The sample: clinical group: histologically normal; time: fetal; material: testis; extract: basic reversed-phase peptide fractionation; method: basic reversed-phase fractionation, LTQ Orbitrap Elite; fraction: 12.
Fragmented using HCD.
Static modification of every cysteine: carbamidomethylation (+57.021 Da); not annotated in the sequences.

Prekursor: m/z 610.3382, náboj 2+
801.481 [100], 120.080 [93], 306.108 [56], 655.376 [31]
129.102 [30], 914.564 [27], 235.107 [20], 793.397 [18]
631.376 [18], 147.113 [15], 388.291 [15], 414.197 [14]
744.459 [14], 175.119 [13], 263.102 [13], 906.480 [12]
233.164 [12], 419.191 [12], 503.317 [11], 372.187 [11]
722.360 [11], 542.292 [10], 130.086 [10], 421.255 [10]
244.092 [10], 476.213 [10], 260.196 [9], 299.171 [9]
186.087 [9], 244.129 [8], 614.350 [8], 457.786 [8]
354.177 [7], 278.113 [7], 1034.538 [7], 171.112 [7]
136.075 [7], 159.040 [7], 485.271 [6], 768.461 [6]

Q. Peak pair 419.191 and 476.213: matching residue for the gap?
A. Measured gap 57.022 versus residue mass 57.021: a match to glycine (G).

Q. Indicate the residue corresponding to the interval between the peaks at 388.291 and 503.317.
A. For a gap of 115.026, the match is aspartate (D), with residue mass 115.027.

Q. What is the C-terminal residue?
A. K = lysine.

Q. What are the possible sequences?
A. [Carbamyl]-DFLGLQDKIK
P(correct): 99%

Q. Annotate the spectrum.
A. immonium F (120.080); y1-H2O (129.102); y1-NH3 (130.086); y1 (147.113); b1 (159.040); internal LG (171.112); internal QD (244.092); internal DK (244.129); y2 (260.196); a2 (278.113); internal GLQ (299.171); b2 (306.108); internal QDK (372.187); y3 (388.291); internal GLQD (414.197); b3 (419.191); y8++ (457.786); b4 (476.213); internal LQDK (485.271); y4 (503.317); y5-NH3 (614.350); y5 (631.376); y6 (744.459); y7 (801.481); y8 (914.564)

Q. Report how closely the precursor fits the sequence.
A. Referenced to the computed m/z of 610.3377, the error is +0.8 ppm.

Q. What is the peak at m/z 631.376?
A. The m/z 631.376 peak is y5, meaning the last 5 residues (QDKIK), charge 1+.

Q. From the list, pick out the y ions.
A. y1, y2, y3, y4, y5, y6, y7 and y8.